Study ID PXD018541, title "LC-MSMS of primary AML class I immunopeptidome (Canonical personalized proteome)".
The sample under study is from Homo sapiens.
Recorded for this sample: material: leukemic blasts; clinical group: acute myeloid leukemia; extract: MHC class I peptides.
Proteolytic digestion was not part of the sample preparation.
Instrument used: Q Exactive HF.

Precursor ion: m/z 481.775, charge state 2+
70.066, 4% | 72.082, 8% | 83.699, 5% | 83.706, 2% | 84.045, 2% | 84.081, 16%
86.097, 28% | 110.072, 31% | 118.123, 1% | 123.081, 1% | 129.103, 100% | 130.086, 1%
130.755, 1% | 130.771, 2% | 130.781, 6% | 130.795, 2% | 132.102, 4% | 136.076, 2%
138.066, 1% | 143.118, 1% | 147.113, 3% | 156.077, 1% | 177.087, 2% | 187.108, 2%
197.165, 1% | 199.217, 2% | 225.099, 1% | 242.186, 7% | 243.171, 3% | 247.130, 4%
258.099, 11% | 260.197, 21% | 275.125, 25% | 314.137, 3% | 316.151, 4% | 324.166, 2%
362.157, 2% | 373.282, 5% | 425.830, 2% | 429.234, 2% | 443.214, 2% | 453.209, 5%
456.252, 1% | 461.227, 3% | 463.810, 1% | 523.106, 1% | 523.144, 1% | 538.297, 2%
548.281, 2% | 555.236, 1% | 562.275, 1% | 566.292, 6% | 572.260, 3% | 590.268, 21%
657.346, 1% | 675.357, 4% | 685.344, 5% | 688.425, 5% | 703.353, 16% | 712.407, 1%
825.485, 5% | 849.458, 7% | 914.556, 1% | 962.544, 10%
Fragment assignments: 72.082 (imm(V)), 84.045 (imm(E-H2O)), 84.081 (imm(K-NH3)), 86.097 (imm(L/I)), 110.072 (imm(H)), 132.102 (y_1), 187.108 (SV internal), 225.099 (HS internal), 242.186 (y_2-H2O), 243.171 (y_2-NH3), 247.130 (a_2), 260.197 (y_2), 275.125 (b_2), 316.151 (SVE internal), 324.166 (HSV internal), 362.157 (b_3), 373.282 (y_3), 429.234 (SVEI internal), 443.214 (b_4-H2O), 453.209 (HSVE internal), 461.227 (b_4), 562.275 (a_5), 572.260 (b_5-H2O), 590.268 (b_5), 675.357 (a_6), 685.344 (b_6-H2O), 688.425 (y_6), 703.353 (b_6), 825.485 (y_7), 962.544 (precursor)
First choice: HHSVEIKI
Match confidence: high, 99%
PTMs: none
Chemical formula: C43H71N13O12
Calculated mass: 961.5345 Da
Cleavages seen: 7 of 7
Precursor neutral mass: 961.535 Da